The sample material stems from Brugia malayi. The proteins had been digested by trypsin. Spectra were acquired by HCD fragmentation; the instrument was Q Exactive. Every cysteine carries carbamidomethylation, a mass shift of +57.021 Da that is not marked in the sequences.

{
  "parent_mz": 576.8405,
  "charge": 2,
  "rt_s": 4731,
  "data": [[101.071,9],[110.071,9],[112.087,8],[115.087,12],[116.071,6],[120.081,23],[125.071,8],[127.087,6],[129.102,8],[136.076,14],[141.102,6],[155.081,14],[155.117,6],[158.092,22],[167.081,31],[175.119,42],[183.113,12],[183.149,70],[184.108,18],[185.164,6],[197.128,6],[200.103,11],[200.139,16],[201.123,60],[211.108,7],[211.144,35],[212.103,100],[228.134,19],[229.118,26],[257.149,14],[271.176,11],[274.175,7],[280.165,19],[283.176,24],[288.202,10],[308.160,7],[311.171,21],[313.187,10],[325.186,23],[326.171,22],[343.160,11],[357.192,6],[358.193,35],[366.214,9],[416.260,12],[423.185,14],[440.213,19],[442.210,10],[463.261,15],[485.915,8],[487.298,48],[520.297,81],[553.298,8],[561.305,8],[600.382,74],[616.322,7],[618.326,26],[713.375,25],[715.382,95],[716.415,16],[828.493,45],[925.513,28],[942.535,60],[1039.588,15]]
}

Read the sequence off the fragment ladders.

Converting the precursor at m/z 576.8405 (2+) to neutral mass gives 1151.666 Da.

y-ion series, C-terminus onward, starting at 19.018 (water plus a proton):
y1 175.119: +156.101 = R
y2 288.202: +113.083 = L/I
y3 416.260: +128.058 = Q
y4 487.298: +71.038 = A
y5 600.382: +113.084 = L/I
y7 828.493: +228.111 = a gap (could be D + L/I, or E + V, or M + P, in either order)
y8 942.535: +114.042 = N
y9 1039.588: +97.053 = P
Gap from the last y ion to MH+: 113.09 = L/I

b-ion ladder, read starting at the N-terminus, from a single proton (1.007):
b2 211.144: +210.137 = a gap (could be L/I + P, in either order)
b3 325.186: +114.042 = N
b5 553.298: +228.112 = a gap (could be D + L/I, or E + V, or M + P, in either order)

These singly charged ions give only part of the sequence: LPN[228.112 Da]LAQLR. Each L may be isoleucine.

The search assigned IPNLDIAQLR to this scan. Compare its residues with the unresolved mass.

The gap of 228.112 is LD, calculated 228.111.
The peptide's calculated mass is 1151.666 Da.

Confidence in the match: 99%
Labelled peaks: imm. Q = 101.071, imm. R-NH3 = 112.087, y1-NH3 = 158.092, y1 = 175.119, a2 = 183.149, internal PN-CO = 184.108, internal AQ = 200.103, internal NL-CO = 200.139, internal LD-CO = 201.123, b2 = 211.144, internal PN = 212.103, internal NL = 228.134, internal LD = 229.118, y2-NH3 = 271.176, y2 = 288.202, b3-NH3 = 308.160, internal IAQ = 313.187, b3 = 325.186, internal NLD = 343.160, y3 = 416.260, internal PNLD = 440.213, y8-NH3++ = 463.261, y4 = 487.298, y9++ = 520.297, b5 = 553.298, y5 = 600.382, y7 = 828.493, y8-NH3 = 925.513, y8 = 942.535, y9 = 1039.588